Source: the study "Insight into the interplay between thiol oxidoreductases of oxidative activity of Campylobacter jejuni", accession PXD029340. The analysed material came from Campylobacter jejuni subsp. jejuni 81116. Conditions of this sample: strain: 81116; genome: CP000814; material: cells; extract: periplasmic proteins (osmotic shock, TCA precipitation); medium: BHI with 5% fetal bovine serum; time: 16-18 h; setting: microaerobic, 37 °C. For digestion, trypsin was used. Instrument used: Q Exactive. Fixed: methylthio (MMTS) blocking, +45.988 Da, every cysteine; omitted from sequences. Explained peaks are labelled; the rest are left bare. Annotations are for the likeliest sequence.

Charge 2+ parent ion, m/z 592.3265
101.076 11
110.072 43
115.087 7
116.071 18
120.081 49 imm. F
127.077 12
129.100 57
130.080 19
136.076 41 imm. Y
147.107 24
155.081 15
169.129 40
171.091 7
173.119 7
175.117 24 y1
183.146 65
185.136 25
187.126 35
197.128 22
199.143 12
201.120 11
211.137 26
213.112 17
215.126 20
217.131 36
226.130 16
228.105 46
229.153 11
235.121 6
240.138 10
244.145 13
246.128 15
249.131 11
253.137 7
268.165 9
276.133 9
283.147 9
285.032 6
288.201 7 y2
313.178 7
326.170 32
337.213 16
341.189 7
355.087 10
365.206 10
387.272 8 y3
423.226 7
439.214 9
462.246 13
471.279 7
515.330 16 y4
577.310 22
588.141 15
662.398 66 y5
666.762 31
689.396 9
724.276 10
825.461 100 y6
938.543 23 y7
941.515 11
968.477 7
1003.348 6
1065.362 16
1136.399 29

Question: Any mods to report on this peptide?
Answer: The answer is no.

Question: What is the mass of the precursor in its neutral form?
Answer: 1182.638 Da [(m/z − 1.00728) × 2].

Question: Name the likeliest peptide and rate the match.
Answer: GSTLYFQVLR
Confidence: 99%
Next best: nothing close

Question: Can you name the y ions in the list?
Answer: y1, y2, y3, y4, y5, y6 and y7.

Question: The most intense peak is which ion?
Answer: At m/z 825.461 the ion is y6, which denotes the last 6 residues (YFQVLR), charge 1+.

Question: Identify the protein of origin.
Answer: PDZ domain-containing protein (FZ783_02620, A0A6C7R7F5), residues 224 to 233; it is shared, with other genes numbering 25.